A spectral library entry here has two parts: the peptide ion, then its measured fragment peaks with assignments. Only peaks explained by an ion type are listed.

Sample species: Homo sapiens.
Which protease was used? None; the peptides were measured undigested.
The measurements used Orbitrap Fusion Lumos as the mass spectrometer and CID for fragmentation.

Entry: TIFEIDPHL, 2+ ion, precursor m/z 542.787
187.144(0.28) "a2"; 215.138(0.18) "b2"; 366.213(0.40) "y3"; 435.721(0.20) "y7(2+)"
481.239(0.26) "y4"; 491.250(0.09) "b4"; 594.327(0.11) "y5"; 604.331(0.09) "b5"
719.361(0.32) "b6"; 870.434(1.00) "y7"
Estimated probability: 99%

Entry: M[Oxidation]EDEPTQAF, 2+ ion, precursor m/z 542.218
166.086(0.25) "y1"; 237.123(0.30) "y2"; 521.155(0.44) "b4"; 563.282(0.42) "y5"
719.254(0.12) "b6"; 847.315(0.78) "b7"; 918.350(1.00) "b8"
Estimated probability: 99%

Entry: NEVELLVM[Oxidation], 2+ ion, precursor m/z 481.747
166.053(0.40) "y1"; 201.123(0.05) "y2-64"; 244.093(0.12) "b2"; 265.122(0.86) "y2"
343.162(0.13) "b3"; 378.205(0.40) "y3"; 491.291(0.17) "y4"; 585.289(0.42) "b5"
620.331(0.04) "y5"; 681.348(0.05) "b6-17"; 698.372(1.00) "b6"; 719.404(0.13) "y6"
780.415(0.06) "b7-17"; 797.439(0.73) "b7"
Estimated probability: 99%

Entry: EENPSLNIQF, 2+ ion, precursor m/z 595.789
173.128(0.02) "internal SL-28"; 201.123(0.02) "internal SL"; 259.092(0.02) "b2"; 276.135(0.08) "y2-18"
277.118(0.07) "y2-17"; 294.145(0.13) "y2"; 355.125(0.14) "b3-18"; 356.193(0.10) "internal NIQ"
373.135(0.13) "b3"; 407.228(0.11) "y3"; 504.244(0.08) "y4-17"; 521.271(0.89) "y4"
539.213(0.02) "b5-18"; 557.221(0.05) "b5"; 634.356(0.09) "y5"; 652.294(0.10) "b6-18"
653.284(0.07) "b6-17"; 670.304(1.00) "b6"; 784.347(0.22) "b7"; 801.411(0.02) "y7-17"
818.441(0.33) "y7"; 879.421(0.08) "b8-18"; 880.411(0.08) "b8-17"; 897.432(0.28) "b8"
1008.468(0.02) "b9-17"; 1025.489(0.29) "b9"
Estimated probability: 99%

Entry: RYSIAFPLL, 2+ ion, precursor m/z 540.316
183.149(0.04) "internal PL-28"; 211.144(0.06) "internal PL"; 245.186(0.01) "y2"; 324.227(0.01) "y3-18"
342.238(0.72) "y3"; 418.226(0.28) "b7(2+)"; 474.768(0.23) "b8(2+)"; 489.306(0.08) "y4"
520.287(0.03) "b4"; 560.342(0.02) "y5"; 591.323(0.08) "b5"; 738.393(1.00) "b6"
948.525(0.16) "b8"
Estimated probability: 99%

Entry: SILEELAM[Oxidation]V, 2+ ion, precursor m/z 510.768
265.121(0.22) "y2"; 336.159(0.84) "y3"; 443.251(0.51) "b4"; 449.243(0.66) "y4"
572.293(0.25) "b5"; 578.286(0.66) "y5"; 685.379(1.00) "b6"; 707.328(0.27) "y6"
756.414(0.46) "b7"; 820.413(0.16) "y7"; 903.446(0.90) "b8"
Estimated probability: 99%